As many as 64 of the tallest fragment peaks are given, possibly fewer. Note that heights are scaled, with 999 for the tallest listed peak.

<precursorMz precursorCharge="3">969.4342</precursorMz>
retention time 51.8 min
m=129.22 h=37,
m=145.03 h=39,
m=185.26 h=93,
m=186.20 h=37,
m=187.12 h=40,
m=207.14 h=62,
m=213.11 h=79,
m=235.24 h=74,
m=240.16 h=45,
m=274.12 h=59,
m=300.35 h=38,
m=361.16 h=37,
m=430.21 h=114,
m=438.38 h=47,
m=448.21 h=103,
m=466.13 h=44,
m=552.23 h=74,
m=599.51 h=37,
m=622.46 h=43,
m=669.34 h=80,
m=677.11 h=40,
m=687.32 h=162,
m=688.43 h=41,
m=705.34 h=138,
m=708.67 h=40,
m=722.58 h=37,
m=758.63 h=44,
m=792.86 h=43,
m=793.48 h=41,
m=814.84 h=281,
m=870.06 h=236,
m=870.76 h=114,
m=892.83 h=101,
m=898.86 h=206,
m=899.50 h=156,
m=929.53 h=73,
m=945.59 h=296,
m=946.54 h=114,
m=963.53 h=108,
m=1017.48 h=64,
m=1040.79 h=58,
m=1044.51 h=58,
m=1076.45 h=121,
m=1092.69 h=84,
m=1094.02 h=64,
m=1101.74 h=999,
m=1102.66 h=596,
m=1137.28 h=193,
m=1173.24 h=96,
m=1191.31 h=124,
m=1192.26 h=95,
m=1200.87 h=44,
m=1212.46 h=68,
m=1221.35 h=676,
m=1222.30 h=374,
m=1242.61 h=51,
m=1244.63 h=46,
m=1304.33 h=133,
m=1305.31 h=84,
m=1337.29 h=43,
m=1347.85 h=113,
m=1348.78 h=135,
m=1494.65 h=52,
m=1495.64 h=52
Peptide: FSGSSPAAPSQPQGLSYAEDAAEHENMK, 0.90
Modifications: none; Formula: C123H184N34O46S; Share of listed intensity explained: 45%; Backbone bonds with an ion: 10 of 27; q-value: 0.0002; Precursor neutral mass: 2905.281 Da; Order not fixed by the main ion series: F1-S2, G3-S5, P6-A7, P9-Q11, P12-Q13, G14-L15, S16-Y17, A18-E19, A21-K28
Assigned peaks: y(20) 2+ = 1101.74, y(23) 2+ = 1221.35, y(17) 2+ = 945.59, y(21) 2+ = 1137.28, b(8)-H2O = 687.32, b(8) = 705.34, parent-H2O 3+ = 963.53, b(5)-H2O = 448.21, y(20)-H2O 2+ = 1092.69, b(2) = 235.24, y(8) = 929.53, b(11) = 1017.48, a(2) = 207.14, b(3)-H2O = 274.12, y(9) = 1044.51, y(13) 13C = 1495.64, y(13) = 1494.65, b(13) = 1242.61, y(11) = 1244.63, y(21) 3+ = 758.63, b(5) = 466.13, b(8)-H2O 13C = 688.43, b(4)-H2O = 361.16, y(1)-H2O = 129.22

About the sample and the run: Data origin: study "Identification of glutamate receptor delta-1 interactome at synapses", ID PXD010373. The analysed material came from Mus musculus. Sample details: strain: Swiss; material: brain synaptic membrane fraction; time: postnatal day 15; extract: immunoprecipitation, on-bead tryptic digest. Enzyme used for proteolysis: trypsin. Tandem mass spectra were obtained on Orbitrap Fusion Lumos by means of HCD fragmentation. Fragment masses are of low resolution, good to about 0.5 m/z.